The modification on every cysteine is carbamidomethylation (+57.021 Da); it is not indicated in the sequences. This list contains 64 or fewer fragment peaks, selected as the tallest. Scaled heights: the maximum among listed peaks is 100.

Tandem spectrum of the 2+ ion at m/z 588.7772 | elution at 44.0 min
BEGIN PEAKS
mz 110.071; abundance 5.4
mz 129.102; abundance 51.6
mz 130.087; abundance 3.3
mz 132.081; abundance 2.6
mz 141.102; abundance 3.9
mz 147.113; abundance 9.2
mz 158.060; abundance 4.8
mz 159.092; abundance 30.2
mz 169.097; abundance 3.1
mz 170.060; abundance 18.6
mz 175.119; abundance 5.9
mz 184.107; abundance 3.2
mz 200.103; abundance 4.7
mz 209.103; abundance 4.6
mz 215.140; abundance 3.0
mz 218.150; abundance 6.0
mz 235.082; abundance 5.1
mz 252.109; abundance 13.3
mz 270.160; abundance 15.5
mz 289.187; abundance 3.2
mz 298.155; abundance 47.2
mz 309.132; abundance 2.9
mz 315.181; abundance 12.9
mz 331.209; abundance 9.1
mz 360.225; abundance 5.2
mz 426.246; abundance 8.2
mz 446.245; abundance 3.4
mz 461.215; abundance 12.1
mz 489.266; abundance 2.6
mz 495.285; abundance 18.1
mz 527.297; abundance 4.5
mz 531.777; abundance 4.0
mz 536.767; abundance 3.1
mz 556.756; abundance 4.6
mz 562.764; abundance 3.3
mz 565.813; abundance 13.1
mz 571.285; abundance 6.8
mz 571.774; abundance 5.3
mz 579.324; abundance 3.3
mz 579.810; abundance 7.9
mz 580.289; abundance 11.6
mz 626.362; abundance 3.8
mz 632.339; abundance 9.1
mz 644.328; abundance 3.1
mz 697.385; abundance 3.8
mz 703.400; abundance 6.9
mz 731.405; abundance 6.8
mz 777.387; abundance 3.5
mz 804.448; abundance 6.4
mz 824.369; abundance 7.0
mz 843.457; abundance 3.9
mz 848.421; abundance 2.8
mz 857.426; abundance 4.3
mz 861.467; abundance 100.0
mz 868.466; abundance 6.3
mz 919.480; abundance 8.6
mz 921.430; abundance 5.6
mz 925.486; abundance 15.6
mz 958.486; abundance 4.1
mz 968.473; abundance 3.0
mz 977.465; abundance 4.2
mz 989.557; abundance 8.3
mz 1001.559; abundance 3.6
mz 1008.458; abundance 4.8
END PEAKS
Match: ATM[+15.9949]CAVTPPGR
ID confidence: 85%
Lower-ranked matches: another sequence or form [15%]
Monoisotopic mass: 1175.5427 Da | Matched intensity: 4%
Labelled peaks: [(426.25, "y4"), (175.12, "y1"), (527.30, "y5"), (857.43, "y8"), (626.36, "y6")]
Probable second peptide in the scan: WKGTLTEAAAK (2+), giving y1 147.11, y2 218.15, y3 289.19, b2 315.18, y4 360.23, y5 489.27, y7 703.40, y8 804.45, y9 861.47, y10 989.56

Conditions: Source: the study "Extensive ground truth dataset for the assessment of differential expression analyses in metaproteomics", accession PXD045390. A ground-truth metaproteomics dataset built to benchmark statistical methods for differential protein abundance. Six microbes were grown in biological quadruplicate under one or two conditions (temperature, light, medium, or closely related strains) and their peptides were mixed at defined ratios into three background matrices (mouse feces, sterile corn root, gnotobiotic mouse feces), giving 13 mixes of different complexity in quadruplicate; pure cultures were also measured. Digestion: trypsin. Mass spectrometer Orbitrap Exploris 480, fragmentation HCD.